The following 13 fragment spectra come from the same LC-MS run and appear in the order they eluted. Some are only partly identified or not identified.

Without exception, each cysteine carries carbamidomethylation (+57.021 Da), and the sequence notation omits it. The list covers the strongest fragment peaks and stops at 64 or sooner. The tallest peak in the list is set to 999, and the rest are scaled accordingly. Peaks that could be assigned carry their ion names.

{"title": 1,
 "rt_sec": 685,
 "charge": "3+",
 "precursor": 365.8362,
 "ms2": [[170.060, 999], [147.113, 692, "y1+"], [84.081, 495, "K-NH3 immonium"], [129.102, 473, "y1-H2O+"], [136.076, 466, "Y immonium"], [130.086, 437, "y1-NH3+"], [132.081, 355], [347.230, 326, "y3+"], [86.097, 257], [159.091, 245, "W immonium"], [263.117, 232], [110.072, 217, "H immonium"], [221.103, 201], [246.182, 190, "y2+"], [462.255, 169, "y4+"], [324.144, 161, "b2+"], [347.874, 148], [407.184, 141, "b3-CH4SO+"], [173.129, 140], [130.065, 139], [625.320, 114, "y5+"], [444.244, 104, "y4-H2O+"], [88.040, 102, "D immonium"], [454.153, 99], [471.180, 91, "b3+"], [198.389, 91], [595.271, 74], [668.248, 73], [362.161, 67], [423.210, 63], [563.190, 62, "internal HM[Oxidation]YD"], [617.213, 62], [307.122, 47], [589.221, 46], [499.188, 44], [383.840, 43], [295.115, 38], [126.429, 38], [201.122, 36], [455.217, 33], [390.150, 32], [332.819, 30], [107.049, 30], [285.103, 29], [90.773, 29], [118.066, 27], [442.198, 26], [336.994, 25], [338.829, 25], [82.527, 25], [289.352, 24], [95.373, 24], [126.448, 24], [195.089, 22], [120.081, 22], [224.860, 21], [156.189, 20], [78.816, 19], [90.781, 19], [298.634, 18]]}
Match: WHM[Oxidation]YDTVK (prob. 99%)

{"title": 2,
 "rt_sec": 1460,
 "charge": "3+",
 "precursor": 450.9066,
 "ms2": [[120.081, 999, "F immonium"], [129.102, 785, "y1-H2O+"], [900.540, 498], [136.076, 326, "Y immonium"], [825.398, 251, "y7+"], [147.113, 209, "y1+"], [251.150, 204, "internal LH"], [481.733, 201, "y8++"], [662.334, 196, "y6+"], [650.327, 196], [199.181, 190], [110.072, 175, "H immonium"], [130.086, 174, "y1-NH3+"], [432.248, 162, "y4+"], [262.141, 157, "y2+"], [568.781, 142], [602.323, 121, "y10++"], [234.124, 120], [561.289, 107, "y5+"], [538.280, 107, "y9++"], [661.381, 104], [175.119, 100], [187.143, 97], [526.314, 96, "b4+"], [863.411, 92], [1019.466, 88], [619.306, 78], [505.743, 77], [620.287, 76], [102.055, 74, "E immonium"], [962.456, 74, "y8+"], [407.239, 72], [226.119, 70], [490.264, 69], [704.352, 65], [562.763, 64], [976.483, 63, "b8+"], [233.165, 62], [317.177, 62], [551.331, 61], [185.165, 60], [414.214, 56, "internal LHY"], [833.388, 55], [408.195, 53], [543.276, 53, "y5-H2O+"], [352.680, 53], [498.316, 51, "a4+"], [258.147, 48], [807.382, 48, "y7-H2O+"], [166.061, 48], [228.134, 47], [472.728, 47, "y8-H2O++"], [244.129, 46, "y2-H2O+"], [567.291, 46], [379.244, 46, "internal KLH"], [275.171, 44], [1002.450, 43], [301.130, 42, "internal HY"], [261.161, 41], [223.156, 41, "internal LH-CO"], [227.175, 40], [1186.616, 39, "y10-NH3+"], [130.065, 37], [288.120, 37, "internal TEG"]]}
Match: FKLHYTEGIDK (prob. 99%)

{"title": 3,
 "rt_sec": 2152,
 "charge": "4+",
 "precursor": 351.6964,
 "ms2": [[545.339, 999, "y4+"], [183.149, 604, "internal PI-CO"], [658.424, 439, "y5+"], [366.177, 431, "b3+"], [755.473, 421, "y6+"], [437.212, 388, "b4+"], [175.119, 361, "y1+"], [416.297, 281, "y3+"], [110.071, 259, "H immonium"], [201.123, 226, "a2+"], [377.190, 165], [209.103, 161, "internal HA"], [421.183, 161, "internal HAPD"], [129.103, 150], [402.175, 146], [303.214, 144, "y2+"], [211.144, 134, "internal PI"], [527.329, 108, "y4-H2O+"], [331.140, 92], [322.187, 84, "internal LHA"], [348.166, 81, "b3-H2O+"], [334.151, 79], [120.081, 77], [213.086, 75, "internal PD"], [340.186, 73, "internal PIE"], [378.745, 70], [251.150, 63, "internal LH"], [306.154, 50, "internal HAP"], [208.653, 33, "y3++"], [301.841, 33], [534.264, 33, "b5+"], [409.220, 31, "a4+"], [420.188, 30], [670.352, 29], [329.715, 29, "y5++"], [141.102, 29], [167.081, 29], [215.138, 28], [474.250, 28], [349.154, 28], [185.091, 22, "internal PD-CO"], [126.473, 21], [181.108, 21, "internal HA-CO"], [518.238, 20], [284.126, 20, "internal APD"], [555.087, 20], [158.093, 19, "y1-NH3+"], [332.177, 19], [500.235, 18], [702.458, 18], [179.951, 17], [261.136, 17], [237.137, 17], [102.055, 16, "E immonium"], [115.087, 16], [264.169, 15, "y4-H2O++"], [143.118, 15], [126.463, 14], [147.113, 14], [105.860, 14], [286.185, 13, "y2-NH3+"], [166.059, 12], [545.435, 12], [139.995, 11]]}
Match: DLHAPDPIELKR (prob. 99%)

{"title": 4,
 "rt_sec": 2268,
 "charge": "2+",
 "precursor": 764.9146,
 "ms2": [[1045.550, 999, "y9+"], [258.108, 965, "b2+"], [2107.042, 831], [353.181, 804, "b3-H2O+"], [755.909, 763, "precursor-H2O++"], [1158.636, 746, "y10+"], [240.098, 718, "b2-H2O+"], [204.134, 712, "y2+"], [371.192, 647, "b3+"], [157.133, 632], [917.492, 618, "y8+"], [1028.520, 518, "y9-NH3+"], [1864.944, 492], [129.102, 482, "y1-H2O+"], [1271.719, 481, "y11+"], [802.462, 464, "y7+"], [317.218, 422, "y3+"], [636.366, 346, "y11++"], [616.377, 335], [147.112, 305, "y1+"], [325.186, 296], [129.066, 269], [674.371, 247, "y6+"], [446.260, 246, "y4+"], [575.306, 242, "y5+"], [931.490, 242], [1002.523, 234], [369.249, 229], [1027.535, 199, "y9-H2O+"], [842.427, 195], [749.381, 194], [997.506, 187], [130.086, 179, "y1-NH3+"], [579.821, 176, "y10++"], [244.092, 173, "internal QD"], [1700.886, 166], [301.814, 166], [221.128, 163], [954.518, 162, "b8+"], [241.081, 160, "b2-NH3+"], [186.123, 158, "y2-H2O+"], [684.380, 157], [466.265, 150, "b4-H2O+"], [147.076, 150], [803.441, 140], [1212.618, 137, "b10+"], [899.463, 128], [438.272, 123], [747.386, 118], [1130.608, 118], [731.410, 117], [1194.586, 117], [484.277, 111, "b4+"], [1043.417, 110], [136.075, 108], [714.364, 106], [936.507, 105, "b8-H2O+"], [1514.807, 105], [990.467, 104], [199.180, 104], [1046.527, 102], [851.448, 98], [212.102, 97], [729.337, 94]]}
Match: EQLIQDKVEELGK (prob. 99%)

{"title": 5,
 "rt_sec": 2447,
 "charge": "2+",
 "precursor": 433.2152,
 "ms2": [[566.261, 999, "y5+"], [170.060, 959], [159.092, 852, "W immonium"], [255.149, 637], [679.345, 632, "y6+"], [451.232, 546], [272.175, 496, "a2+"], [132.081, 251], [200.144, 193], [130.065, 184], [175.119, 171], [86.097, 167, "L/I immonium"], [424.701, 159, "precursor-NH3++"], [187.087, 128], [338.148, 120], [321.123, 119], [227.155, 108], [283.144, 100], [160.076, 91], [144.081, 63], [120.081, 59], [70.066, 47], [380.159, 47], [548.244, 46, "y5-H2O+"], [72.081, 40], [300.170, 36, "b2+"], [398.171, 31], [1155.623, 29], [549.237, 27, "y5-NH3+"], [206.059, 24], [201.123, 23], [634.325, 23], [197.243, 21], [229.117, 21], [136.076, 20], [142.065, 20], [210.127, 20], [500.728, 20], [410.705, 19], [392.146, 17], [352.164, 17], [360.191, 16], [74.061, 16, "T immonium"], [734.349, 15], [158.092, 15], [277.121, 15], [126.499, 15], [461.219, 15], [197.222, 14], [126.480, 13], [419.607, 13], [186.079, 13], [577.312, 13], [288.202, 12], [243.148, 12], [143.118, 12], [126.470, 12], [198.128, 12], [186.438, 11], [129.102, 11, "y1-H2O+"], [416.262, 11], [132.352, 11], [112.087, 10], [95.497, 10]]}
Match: WLNM[Oxidation]TGK (prob. 75%) / other (prob. 25%)

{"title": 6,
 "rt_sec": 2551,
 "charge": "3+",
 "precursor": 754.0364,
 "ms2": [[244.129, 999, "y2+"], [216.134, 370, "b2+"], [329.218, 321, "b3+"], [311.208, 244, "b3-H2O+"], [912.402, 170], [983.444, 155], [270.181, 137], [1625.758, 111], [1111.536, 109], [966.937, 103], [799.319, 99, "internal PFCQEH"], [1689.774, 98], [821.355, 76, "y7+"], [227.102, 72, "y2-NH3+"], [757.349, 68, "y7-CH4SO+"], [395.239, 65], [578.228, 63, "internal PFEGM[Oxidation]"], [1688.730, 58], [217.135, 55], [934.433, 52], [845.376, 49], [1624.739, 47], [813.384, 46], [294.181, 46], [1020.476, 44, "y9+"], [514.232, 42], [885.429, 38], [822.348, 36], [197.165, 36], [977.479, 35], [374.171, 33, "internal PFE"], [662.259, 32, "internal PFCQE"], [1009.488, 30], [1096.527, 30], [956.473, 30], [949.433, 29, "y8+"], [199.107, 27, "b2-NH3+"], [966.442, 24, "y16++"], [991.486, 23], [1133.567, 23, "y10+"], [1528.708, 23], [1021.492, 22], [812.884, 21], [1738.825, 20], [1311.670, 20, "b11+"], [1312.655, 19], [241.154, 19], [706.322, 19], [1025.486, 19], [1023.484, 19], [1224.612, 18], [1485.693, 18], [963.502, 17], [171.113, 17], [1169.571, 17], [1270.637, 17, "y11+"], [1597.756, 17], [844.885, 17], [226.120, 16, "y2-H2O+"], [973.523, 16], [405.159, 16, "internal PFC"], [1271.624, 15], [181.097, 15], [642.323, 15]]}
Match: SKLPFCQEHLAKPFEGM[Oxidation]PQ (prob. 90%)

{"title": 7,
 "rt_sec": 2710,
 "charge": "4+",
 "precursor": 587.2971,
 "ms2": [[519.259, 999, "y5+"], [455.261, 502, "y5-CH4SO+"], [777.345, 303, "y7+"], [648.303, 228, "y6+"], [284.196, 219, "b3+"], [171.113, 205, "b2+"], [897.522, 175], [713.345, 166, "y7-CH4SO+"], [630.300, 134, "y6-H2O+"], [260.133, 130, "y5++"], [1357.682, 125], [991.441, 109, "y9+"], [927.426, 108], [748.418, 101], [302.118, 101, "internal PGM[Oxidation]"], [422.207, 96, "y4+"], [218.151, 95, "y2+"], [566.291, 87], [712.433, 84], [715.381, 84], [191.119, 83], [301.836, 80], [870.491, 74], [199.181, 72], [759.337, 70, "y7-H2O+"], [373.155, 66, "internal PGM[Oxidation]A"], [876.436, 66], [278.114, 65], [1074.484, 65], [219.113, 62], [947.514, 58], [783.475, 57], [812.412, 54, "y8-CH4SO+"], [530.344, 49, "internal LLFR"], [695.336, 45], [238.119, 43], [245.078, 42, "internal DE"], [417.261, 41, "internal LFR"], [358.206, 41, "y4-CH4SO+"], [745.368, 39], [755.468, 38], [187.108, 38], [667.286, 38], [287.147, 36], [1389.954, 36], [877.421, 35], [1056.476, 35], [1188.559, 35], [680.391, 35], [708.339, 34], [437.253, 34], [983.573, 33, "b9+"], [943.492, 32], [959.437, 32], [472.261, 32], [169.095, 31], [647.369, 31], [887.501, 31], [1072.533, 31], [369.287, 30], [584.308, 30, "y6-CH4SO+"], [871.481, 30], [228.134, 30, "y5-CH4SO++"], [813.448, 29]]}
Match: LGLLFRPADKDEDVEEPGM[Oxidation]AK (prob. 90%)

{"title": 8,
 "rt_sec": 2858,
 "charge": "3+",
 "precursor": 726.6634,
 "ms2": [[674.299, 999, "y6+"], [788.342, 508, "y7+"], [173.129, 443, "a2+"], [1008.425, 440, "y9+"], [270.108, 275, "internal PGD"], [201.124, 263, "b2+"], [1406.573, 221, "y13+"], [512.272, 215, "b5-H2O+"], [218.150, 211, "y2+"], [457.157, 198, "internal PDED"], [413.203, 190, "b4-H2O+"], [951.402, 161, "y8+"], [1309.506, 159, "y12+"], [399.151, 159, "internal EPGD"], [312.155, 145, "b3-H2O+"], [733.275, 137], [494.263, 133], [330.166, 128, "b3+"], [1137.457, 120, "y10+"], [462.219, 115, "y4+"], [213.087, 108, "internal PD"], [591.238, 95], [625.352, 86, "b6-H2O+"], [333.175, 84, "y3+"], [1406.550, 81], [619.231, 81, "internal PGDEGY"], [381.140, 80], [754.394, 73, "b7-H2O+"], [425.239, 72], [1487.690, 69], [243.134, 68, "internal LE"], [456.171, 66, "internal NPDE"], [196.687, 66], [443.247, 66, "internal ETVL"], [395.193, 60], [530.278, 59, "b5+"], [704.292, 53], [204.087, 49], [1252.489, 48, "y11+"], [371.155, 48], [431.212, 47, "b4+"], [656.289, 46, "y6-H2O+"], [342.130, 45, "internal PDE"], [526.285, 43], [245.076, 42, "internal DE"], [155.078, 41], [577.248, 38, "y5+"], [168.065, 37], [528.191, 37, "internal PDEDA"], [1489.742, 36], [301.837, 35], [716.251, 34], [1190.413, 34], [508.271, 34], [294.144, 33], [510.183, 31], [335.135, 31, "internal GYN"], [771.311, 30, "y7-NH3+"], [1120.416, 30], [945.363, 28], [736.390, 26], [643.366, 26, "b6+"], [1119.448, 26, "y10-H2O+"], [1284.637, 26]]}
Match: TVETVLEPGDEGYNPDEDAK (prob. 99%)

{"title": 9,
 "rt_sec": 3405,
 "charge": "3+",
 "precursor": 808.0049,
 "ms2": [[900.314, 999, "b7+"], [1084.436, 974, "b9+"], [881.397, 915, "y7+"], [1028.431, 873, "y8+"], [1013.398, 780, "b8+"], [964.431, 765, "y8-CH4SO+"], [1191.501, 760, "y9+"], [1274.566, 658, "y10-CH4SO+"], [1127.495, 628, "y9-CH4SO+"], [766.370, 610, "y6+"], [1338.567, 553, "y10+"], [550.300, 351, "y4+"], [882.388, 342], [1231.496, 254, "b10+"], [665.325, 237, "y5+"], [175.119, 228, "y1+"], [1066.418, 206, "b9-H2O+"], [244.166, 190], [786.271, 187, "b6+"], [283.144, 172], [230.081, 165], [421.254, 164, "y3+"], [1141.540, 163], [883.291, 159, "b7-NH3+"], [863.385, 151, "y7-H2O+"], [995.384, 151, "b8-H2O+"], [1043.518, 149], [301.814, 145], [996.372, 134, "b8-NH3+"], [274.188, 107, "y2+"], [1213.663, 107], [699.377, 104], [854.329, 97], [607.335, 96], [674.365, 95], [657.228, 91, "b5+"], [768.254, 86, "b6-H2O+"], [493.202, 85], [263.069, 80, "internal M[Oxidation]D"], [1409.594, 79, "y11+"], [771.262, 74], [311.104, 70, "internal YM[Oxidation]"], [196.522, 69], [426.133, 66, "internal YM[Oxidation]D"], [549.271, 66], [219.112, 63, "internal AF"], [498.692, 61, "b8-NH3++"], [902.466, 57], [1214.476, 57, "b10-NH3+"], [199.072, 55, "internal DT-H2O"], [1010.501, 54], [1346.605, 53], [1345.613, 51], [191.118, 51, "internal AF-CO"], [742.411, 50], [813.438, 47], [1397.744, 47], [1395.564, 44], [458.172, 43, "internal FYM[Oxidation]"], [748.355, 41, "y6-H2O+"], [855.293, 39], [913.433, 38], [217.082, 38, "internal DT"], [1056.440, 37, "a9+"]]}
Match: ETHCEENLAFYM[Oxidation]DTDEFVR (prob. 99%)

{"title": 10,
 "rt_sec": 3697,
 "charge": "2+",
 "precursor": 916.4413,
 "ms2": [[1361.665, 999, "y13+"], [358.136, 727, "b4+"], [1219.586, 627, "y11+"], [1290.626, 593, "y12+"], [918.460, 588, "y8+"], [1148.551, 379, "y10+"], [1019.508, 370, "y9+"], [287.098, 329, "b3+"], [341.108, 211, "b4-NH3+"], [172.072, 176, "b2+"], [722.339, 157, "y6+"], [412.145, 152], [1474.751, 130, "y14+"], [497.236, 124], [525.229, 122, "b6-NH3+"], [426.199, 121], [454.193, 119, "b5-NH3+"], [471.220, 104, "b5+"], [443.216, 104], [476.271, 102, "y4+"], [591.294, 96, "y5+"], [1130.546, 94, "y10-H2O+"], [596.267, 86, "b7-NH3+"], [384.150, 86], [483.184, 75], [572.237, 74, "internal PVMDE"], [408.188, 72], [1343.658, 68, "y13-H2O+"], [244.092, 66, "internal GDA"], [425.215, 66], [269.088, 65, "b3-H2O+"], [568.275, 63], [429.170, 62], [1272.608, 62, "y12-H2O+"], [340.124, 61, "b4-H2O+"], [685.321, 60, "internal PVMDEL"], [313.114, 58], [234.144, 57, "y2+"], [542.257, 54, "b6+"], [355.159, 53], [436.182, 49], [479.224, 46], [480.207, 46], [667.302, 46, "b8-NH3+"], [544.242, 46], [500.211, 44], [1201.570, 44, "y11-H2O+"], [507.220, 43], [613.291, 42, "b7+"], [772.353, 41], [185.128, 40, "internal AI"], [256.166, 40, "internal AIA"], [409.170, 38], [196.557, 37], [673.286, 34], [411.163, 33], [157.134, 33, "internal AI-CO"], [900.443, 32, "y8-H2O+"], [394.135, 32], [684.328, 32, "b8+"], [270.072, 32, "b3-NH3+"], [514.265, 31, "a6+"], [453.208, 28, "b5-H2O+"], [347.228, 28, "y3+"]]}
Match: NGDAIAAAETPVMDELSK (prob. 99%)

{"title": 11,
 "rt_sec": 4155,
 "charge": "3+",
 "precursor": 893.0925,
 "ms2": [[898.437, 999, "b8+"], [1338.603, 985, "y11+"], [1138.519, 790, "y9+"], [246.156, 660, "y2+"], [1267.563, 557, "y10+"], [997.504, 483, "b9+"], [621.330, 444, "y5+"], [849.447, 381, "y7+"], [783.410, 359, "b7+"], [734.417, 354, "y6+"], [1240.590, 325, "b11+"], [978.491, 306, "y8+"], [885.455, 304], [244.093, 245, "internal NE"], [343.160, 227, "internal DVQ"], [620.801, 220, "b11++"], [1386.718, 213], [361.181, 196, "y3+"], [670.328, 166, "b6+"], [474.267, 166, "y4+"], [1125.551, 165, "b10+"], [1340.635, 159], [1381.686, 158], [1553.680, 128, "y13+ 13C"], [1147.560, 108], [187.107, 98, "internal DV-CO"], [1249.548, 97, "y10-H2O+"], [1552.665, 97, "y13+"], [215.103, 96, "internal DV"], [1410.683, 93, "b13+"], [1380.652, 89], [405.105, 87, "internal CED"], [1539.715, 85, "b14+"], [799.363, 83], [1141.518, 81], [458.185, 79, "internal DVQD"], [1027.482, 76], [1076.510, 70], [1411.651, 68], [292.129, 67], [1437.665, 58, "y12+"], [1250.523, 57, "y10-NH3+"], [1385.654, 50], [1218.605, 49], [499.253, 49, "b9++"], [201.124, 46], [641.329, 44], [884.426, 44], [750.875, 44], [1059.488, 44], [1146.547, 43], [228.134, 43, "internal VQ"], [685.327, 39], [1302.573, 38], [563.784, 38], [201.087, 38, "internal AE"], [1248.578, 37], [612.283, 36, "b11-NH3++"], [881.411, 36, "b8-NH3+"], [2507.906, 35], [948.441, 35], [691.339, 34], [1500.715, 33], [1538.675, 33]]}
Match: VNGRNEIDVQDVAECEDLFLDAR (prob. 99%)

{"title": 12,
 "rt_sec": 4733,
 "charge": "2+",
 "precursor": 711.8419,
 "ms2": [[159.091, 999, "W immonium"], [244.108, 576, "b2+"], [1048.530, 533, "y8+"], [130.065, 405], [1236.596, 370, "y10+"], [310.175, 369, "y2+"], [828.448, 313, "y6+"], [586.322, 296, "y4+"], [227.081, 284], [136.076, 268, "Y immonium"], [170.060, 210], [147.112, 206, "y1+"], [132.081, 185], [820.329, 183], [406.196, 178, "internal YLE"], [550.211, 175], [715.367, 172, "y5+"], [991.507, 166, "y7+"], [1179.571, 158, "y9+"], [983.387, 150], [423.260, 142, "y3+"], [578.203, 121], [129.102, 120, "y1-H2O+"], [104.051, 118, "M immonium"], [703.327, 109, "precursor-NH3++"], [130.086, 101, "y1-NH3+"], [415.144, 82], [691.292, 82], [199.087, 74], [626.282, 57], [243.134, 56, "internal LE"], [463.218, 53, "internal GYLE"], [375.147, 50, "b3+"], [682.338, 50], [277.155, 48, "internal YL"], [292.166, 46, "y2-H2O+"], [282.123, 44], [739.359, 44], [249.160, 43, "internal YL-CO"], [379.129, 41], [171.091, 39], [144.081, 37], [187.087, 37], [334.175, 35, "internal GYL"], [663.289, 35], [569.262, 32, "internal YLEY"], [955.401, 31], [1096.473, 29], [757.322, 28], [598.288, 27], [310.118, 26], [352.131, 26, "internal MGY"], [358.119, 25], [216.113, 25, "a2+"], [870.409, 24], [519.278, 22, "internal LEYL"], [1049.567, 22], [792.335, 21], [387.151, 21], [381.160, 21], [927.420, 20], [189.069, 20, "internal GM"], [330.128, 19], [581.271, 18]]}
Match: WGMGYLEYLYK (prob. 99%)

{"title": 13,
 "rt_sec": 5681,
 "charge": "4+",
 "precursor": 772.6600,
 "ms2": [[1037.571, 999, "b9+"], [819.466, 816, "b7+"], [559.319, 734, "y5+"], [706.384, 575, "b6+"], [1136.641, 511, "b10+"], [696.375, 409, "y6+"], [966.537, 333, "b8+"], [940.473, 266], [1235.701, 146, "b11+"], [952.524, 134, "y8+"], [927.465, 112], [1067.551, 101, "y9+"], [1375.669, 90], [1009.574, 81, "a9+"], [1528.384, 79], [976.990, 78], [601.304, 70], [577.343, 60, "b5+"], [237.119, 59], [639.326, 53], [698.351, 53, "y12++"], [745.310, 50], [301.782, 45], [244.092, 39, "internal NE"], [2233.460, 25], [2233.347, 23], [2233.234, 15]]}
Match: [Gln->pyro-Glu]-QRLPVELFAVVNETINDVDQKHPSSLR (prob. 90%)

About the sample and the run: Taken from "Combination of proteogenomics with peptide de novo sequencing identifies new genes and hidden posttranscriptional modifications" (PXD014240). Sample from Sordaria macrospora. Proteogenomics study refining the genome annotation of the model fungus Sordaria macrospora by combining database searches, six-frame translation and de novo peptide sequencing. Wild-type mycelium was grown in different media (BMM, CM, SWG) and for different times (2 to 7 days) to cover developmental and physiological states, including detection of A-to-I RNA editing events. Sample conditions: strain: R19027 (wild type); genotype: wild type; genome: PRJNA391581; material: mycelium; time: 7 days; medium: BMM liquid medium; method: trypsin digestion, pH 8. Proteolysis was carried out with trypsin.